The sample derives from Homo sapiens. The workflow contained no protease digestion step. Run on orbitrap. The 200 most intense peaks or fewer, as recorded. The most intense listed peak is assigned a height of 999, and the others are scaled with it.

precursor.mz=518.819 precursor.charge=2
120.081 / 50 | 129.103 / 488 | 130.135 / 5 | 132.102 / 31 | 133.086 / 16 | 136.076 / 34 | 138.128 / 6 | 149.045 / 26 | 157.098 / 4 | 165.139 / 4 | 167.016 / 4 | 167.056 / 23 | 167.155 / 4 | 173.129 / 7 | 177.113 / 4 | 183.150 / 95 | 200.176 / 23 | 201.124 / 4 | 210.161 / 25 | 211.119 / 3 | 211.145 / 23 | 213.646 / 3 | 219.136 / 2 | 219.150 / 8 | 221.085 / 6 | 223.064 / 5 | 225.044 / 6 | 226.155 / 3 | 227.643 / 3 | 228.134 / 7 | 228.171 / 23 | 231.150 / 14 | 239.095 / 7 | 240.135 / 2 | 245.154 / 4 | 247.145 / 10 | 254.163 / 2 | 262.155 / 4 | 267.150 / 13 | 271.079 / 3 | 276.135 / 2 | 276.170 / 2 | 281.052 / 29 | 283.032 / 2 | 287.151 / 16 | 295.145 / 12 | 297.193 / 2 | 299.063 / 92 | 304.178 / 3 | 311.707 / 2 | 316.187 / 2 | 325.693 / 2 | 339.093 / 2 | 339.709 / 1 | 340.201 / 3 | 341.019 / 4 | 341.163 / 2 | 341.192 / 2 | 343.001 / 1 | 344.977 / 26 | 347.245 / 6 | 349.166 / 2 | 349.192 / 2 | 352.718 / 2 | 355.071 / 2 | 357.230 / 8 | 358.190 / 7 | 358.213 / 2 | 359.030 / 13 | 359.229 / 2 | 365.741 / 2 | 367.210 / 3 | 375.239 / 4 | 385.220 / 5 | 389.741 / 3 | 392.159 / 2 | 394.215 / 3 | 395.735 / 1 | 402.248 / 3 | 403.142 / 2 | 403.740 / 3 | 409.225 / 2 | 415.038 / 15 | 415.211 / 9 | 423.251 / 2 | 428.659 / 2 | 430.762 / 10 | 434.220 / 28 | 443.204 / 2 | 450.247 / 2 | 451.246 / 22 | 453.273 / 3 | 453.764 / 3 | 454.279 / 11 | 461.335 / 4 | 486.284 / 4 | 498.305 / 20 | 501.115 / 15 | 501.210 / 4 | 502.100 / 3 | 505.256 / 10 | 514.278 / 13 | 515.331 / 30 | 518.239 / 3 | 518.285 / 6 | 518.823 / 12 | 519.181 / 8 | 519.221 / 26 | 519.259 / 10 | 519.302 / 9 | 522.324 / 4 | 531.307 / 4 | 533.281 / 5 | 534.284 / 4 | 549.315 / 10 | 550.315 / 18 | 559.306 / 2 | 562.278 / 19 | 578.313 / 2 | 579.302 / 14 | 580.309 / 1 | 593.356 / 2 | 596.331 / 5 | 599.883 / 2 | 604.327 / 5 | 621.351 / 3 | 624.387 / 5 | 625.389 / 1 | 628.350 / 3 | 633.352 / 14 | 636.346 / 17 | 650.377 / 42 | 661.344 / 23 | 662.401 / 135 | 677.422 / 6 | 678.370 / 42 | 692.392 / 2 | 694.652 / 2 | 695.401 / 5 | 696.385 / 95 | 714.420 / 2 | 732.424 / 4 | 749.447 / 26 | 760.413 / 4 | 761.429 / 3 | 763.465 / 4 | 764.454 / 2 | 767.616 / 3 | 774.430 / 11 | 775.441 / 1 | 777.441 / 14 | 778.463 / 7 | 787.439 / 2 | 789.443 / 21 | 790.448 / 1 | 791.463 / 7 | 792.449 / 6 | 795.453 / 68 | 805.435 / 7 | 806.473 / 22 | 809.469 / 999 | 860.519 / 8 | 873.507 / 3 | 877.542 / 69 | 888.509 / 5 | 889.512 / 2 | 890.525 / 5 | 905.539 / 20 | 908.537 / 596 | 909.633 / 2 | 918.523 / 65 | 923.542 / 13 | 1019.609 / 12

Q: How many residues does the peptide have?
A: Residue count: 9.

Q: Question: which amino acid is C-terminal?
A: Leucine or isoleucine [L/I].

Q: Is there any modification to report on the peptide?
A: No reportable modification.

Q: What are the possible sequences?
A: KVFFRAGVL 0.99

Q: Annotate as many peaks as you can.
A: y1 at 132.102, y4 at 359.229, y5 at 515.331, y6 at 662.401, y7 at 809.469, y8 at 908.537, b2 at 228.171, b3 at 375.239, b5^2+ at 339.709, b6 at 749.447, b7 at 806.473, b7^2+ at 403.740, b8 at 905.539, b8^2+ at 453.273, y5-NH3 at 498.305, y7-NH3 at 792.449, b2-H2O at 210.161, b2-NH3 at 211.145, b3-H2O at 357.230, b3-NH3 at 358.213, b6-NH3 at 732.424, b7-NH3 at 789.443, b8-NH3 at 888.509, a2 at 200.176, a3 at 347.245, a8 at 877.542, p^2+ at 518.823, GV-CO internal at 129.103, GV internal at 157.098, VF-CO internal at 219.150, AGV internal at 228.134, VF internal at 247.145, FF-CO internal at 267.150, FF internal at 295.145, FR internal at 304.178, VFF internal at 394.215, FFR internal at 451.246, VFFR internal at 550.315, immonium F at 120.081, b7-NH3 isotope at 790.448, b8-NH3 isotope at 889.512

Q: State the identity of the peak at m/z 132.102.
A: The peak at m/z 132.102 comes from y1, that is, the last residue (L), charge 1+.